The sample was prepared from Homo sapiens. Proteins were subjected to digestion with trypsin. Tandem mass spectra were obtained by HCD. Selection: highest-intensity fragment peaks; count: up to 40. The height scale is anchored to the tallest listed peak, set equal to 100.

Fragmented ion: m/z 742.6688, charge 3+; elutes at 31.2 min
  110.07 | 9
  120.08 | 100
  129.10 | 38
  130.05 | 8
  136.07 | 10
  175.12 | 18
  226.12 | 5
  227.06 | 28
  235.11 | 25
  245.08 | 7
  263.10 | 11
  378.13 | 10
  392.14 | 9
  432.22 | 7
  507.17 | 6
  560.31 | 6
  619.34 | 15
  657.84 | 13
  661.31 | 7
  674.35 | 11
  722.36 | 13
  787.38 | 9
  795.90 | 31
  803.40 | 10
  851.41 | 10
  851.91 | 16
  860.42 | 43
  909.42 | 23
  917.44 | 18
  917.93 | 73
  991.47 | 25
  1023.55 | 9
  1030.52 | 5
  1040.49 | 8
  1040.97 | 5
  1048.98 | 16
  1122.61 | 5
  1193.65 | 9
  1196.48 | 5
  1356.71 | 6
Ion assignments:
- y1+ +R, 175.12
- y3+ +QE, 432.22
- y4+ +K, 560.31
- y5+ +N, 674.35
- y6+ +E, 803.40
- y7+ +N, 917.44
- y8+ +L, 1030.52
- y10++ +RQ, 657.84
- y11++ +E, 722.36
- y12++ +F, 795.90
- y13++ +E, 860.42
- y14++ +D, 917.93
- y15++ +F, 991.47
- y15+++, 661.31
- y16++ +D, 1048.98
- b1+ +(ac)-S, 130.05
- b2+ +D, 245.08
- b3+ +F, 392.14
- b4+ +D, 507.17
- b9+, 1196.48
- y12-NH3++, 787.38
- y13-H2O++, 851.41
- y13-NH3++, 851.91
- y14-NH3++, 909.42
- b2-H2O+, 227.06
- internal DF-CO, 235.11
- internal DF, 263.10
- internal DFD, 378.13
- immonium F, 120.08
ID: (ac)-SDFDEFERQLNENKQER
Probability: 99%
Modified residues: acetylation on the N-terminus | Calculated mass: 2224.9985 Da | Precursor error: -6.3 ppm | Share of listed intensity explained: 82% | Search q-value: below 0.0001 | From protein: Splicing factor U2AF 65 kDa subunit (U2AF2, P26368) | Taxon: Homo sapiens | Precursor neutral mass: 2224.985 Da | Order not fixed by the main ion series: R8-Q9, Q15-E16